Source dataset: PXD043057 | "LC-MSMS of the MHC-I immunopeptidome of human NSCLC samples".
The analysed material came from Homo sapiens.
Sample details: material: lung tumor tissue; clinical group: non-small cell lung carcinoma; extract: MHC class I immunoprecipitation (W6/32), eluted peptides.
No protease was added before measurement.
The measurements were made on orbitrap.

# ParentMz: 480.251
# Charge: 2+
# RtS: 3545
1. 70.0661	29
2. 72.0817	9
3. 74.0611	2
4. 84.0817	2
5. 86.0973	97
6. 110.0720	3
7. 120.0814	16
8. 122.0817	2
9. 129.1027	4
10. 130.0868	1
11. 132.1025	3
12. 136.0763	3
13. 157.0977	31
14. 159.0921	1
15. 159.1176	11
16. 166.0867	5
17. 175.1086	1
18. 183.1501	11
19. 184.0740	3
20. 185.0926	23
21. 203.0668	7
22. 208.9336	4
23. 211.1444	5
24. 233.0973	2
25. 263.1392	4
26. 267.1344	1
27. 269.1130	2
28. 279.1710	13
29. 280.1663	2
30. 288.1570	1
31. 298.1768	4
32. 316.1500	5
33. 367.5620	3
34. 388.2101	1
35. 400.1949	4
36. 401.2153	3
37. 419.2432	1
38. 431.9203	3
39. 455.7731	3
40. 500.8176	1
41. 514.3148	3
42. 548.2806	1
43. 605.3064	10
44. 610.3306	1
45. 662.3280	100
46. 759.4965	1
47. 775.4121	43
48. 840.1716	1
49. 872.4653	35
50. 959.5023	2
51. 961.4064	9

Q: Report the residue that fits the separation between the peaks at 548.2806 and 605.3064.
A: The gap is 57.0258, which matches glycine (G), residue mass 57.0215.

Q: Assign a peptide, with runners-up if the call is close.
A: SPLGGERPF (0.99)

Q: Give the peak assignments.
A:
  166.09 y1
  263.14 y2
  419.24 y3
  548.28 y4
  605.31 y5
  662.33 y6
  775.41 y7
  388.21 y7^2+
  872.47 y8
  185.09 b2
  298.18 b3
  280.17 b3-H2O
  157.10 a2
  959.50 parent
  183.15 int PL-CO
  211.14 int PL
  400.19 int GGER
  610.33 int PLGGER
  70.07 imm. P
  86.10 imm. L/I
  120.08 imm. F

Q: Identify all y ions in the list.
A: y1, y2, y3, y4, y5, y6, y7 and y8.

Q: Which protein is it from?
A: LIM and calponin homology domains-containing protein 1 (LIMCH1, Q9UPQ0), residues 303 to 311.

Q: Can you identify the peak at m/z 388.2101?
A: The peak at m/z 388.2101 is assigned to y7^2+, which represents the last 7 residues (LGGERPF), charge 2+.